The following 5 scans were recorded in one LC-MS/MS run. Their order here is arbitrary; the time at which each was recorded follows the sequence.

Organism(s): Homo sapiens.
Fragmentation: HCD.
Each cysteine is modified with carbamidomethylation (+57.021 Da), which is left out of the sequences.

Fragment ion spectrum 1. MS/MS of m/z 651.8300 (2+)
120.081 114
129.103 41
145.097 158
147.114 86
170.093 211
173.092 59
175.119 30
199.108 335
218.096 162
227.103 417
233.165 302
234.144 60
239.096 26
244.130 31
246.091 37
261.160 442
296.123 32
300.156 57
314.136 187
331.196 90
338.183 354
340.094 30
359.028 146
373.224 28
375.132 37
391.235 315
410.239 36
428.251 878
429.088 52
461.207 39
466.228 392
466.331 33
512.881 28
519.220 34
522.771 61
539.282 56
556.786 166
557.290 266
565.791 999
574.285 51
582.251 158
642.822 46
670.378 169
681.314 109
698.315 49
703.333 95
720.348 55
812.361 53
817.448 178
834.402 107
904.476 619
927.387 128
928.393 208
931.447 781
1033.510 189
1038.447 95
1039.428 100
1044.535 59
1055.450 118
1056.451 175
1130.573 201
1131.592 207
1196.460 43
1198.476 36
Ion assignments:
147.114 y1
234.144 y2
331.196 y3
428.251 y4
557.290 y5
670.378 y6
817.448 y7
904.476 y8
1033.510 y9
1130.573 y10
565.791 y10^2
173.092 b2
129.103 y1-H2O
410.239 y4-H2O
539.282 y5-H2O
556.786 y10-H2O^2
145.097 a2
642.822 precursor-H2O^2
199.108 TP internal
227.103 PE internal
233.165 FI-CO internal
261.160 FI internal
296.123 PES-H2O internal
314.136 PES internal
461.207 PESF internal
574.285 PESFI internal
703.333 PESFIE internal
120.081 F immonium
Peptide: ATPESFIEPPSK
Reliability: 99%
Competing matches: n/a
Eluted at 35.1 min

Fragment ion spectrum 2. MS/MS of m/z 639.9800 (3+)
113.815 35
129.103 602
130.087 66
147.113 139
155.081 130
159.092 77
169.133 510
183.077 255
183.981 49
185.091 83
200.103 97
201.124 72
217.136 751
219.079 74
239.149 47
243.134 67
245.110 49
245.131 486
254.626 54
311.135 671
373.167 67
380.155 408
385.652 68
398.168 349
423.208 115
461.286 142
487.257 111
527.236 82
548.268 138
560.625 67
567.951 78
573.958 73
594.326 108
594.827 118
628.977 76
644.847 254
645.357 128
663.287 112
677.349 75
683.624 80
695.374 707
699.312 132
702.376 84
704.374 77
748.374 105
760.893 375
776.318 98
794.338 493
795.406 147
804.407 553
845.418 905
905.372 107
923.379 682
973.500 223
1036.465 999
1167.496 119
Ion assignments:
147.113 y1
461.286 y3
845.418 y7
423.208 y7^2
973.500 y8
487.257 y8^2
594.326 y10^2
644.847 y11^2
695.374 y12^2
760.893 y13^2
804.407 y14^2
183.077 b2
311.135 b3
398.168 b4
129.103 y1-H2O
130.087 y1-NH3
795.406 y14-H2O^2
380.155 b4-H2O
155.081 a2
200.103 AQ internal
219.079 SM internal
699.312 PGDDWK internal
159.092 W immonium
594.827 y10^2+i
Peptide: (-17.03)-QAQSMTTTIKPGDDWKK
Reliability: 90%
Competing matches: n/a
Eluted at 33.2 min

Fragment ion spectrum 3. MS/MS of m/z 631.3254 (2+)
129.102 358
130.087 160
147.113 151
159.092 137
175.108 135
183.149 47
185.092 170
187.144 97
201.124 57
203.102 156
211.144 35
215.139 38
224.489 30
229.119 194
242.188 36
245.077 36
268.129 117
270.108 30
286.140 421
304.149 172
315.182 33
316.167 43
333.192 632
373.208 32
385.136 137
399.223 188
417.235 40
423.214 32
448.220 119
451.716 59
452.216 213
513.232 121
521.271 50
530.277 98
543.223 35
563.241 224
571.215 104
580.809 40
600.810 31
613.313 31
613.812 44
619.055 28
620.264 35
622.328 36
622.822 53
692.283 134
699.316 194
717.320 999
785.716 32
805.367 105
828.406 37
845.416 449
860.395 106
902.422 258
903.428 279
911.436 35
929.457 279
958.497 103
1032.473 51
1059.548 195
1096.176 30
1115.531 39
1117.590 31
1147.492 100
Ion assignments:
147.113 y1
333.192 y2
448.220 y3
563.241 y4
620.264 y5
717.320 y6
845.416 y7
423.214 y7^2
958.497 y8
1059.548 y9
530.277 y9^2
203.102 b2
304.149 b3
417.235 b4
929.457 b9
1115.531 b10
129.102 y1-H2O
130.087 y1-NH3
315.182 y2-H2O
316.167 y2-NH3
699.316 y6-H2O
521.271 y9-H2O^2
185.092 b2-H2O
286.140 b3-H2O
399.223 b4-H2O
175.108 a2
187.144 TI-CO internal
215.139 TI internal
242.188 IK internal
270.108 PGD internal
385.136 PGDD internal
571.215 PGDDW internal
159.092 W immonium
Peptide: TTTIKPGDDWK
Reliability: 99%
Competing matches: n/a
Eluted at 25.1 min

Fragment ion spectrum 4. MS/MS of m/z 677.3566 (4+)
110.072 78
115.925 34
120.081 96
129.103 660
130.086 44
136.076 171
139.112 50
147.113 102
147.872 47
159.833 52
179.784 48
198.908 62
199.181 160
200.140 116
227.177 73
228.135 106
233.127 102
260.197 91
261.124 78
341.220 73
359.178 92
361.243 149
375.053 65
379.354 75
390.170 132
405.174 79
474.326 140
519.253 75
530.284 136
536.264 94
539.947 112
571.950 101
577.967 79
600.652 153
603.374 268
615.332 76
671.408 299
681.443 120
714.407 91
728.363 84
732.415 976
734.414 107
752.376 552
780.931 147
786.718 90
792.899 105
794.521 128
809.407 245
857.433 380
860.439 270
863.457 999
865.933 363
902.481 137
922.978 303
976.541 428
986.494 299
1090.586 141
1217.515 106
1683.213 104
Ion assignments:
147.113 y1
260.197 y2
361.243 y3
474.326 y4
603.374 y5
732.415 y6
863.457 y7
976.541 y8
1090.586 y9
986.494 b8
752.376 b12^2
865.933 b14^2
615.332 b15^3
129.103 y1-H2O
130.086 y1-NH3
714.407 y6-H2O
857.433 b14-NH3^2
200.140 IN-CO internal
228.135 IN internal
233.127 PY-CO internal
261.124 PY internal
341.220 INL internal
359.178 NLM internal
390.170 PYE internal
110.072 H immonium
120.081 F immonium
136.076 Y immonium
Peptide: KFMNSHLQKPYEINLMEELTLK
Reliability: 99%
Competing matches: n/a
Eluted at 54.0 min

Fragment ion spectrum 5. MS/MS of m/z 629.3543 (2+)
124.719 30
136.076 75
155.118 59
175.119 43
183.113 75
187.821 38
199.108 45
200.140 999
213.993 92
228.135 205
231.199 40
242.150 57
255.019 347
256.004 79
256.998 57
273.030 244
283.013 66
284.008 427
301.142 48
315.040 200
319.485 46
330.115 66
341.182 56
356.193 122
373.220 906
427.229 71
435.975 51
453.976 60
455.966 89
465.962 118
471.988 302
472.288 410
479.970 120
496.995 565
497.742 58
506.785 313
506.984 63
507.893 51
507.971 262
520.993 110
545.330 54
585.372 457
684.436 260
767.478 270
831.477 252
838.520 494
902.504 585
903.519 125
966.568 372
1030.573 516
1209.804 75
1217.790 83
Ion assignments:
175.119 y1
373.220 y3
472.288 y4
585.372 y5
684.436 y6
831.477 y7
1030.573 y9
228.135 b2
356.193 b3
427.229 b4
767.478 y7-CH4SO
838.520 y8-CH4SO
966.568 y9-CH4SO
506.785 y9-H2O^2
200.140 a2
199.108 PT internal
242.150 IQ internal
Peptide: NIQAM(+15.99)VIVPTR
Reliability: 99%
Competing matches: n/a
Eluted at 33.3 min